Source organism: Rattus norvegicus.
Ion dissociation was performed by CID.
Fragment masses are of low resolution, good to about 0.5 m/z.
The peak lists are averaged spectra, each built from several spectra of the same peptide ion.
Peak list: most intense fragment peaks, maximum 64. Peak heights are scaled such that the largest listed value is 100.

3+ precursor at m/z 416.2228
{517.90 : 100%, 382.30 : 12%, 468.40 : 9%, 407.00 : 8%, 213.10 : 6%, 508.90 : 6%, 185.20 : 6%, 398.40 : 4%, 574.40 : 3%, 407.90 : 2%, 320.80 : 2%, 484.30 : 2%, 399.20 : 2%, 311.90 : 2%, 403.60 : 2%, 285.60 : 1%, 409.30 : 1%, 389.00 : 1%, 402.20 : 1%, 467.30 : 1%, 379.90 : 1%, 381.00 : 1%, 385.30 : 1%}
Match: VIVGDPTSHHGK
Probability correct: 90%
Formula: C54H87N17O17; Matched intensity: 79%; Backbone bonds with an ion: 4 of 11; Order taken from the database: G4-D5, P6-K12
Labelled peaks: 213.10 -> b2 | 382.30 -> y7²⁺ | 468.40 -> y9²⁺ | 484.30 -> b5 | 508.90 -> y10-H2O²⁺ | 517.90 -> y10²⁺ | 574.40 -> y11²⁺